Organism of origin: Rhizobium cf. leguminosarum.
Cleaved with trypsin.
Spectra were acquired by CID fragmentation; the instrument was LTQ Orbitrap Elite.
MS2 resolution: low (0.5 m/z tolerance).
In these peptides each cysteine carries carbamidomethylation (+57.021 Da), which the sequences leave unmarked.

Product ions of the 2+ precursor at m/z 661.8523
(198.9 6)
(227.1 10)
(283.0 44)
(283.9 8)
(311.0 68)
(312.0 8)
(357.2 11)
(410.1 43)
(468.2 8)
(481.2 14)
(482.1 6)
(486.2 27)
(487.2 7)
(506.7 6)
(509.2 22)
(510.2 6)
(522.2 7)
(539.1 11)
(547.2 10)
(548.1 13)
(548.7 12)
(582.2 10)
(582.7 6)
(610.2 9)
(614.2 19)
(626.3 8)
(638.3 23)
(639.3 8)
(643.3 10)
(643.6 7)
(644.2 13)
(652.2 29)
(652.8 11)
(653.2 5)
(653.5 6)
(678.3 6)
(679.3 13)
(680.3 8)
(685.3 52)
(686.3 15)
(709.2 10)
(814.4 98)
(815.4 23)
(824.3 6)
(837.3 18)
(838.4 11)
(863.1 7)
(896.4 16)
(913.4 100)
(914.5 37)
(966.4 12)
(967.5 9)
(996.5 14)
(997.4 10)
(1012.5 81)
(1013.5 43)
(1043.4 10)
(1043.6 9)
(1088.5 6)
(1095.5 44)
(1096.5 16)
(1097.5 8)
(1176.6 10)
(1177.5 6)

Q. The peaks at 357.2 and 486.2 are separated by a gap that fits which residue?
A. The distance between the peaks is 129.0, which fits the residue mass of glutamate (E), 129.0.

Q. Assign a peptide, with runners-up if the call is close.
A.
* YFVVEAQEPLK	very strong, 99%

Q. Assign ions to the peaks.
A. 357.2 y3, 486.2 y4, 614.2 y5, 685.3 y6, 814.4 y7, 913.4 y8, 1012.5 y9, 506.7 y9^2, 311.0 b2, 410.1 b3, 509.2 b4, 638.3 b5, 709.2 b6, 837.3 b7, 966.4 b8, 1176.6 b10, 468.2 y4-18, 896.4 y8-17, 283.0 a2, 481.2 a4, 652.8 p-18^2, 487.2 y4 isotope, 510.2 b4 isotope, 639.3 b5 isotope, 686.3 y6 isotope, 815.4 y7 isotope, 838.4 b7 isotope, 914.5 y8 isotope, 967.5 b8 isotope, 1013.5 y9 isotope, 1177.5 b10 isotope

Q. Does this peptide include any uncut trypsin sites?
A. No, none.

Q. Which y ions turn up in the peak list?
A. y3, y4, y5, y6, y7, y8 and y9.